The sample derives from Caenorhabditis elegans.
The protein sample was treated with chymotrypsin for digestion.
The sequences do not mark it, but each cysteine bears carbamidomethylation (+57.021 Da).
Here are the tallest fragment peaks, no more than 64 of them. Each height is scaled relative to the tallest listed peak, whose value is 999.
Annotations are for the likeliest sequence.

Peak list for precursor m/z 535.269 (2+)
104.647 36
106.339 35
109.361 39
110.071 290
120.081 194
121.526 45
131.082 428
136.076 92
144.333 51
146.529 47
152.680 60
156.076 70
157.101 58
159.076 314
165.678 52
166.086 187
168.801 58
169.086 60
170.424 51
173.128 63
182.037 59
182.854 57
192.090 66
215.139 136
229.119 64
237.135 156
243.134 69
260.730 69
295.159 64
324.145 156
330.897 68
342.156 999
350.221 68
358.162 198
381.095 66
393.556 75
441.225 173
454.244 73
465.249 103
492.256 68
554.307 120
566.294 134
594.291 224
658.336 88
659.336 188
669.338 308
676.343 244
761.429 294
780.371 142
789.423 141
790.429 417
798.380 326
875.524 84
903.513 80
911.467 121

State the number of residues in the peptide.
Number of residues: 9.

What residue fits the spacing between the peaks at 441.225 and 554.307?
It works out to 113.082, which fits leucine or isoleucine (L/I) (residue mass 113.084).

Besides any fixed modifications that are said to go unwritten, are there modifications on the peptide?
None.

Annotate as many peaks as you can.
342.156 → y2 +HW
441.225 → y3 +V
554.307 → y4 +I
669.338 → y5 +D
798.380 → y6 +E
911.467 → y7 +I
159.076 → b2 +SA
324.145 → y2-H2O
780.371 → y6-H2O
131.082 → a2
215.139 → int(IE-CO)
229.119 → int(DI)
237.135 → int(VH)
243.134 → int(IE)
350.221 → int(IVH)
358.162 → int(IED)
465.249 → int(DIVH)
110.071 → immonium H

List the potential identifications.
SAIEDIVHW
Probability: 99%
Other possibilities: nothing close

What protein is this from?
Probable glutamine--tRNA ligase (qars-1, O62431), residues 322 to 330.